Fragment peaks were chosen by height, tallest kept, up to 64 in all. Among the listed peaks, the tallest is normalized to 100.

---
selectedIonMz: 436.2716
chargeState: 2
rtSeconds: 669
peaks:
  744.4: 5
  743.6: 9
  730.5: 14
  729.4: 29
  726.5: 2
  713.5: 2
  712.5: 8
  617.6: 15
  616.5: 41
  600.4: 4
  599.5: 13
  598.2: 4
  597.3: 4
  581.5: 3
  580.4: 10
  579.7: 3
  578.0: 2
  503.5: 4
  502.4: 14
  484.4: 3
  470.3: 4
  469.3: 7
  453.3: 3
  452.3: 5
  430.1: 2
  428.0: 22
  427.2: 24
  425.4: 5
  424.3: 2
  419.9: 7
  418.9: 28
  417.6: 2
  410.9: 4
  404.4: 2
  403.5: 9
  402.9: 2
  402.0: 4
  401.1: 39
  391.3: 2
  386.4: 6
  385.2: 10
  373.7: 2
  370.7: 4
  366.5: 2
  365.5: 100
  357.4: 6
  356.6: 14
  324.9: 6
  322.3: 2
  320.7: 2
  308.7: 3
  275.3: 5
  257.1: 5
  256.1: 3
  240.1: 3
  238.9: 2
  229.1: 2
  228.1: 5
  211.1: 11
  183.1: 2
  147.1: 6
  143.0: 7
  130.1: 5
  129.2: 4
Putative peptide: AALNVQKK - 0.50 or AAINVQKK - 0.50
I/L variants: identical fragment masses.
Observed mass: 870.529 Da
Annotated peaks, taking the likeliest candidate: 147.1 y1 +K | 275.3 y2 +K | 403.5 y3 +Q | 502.4 y4 +V | 616.5 y5 +N | 729.4 y6 +L | 365.5 y6++ | 401.1 y7++ +A | 143.0 b2 +AA | 256.1 b3 +L | 469.3 b5 +NV | 597.3 b6 +Q | 130.1 y1-NH3 | 385.2 y3-H2O | 599.5 y5-NH3 | 712.5 y6-NH3 | 452.3 b5-NH3 | 580.4 b6-NH3 | 228.1 a3 | 427.2 parent-H2O++ | 404.4 y3 iso1 | 503.5 y4 iso1 | 581.5 b6-NH3 iso1 | 600.4 y5-NH3 iso1 | 617.6 y5 iso1 | 713.5 y6-NH3 iso1 | 730.5 y6 iso1

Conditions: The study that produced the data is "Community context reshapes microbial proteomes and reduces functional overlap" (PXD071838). Proteolysis: trypsin. Tandem mass spectra were obtained by CID. Expect fragment mass errors of up to 0.5 m/z.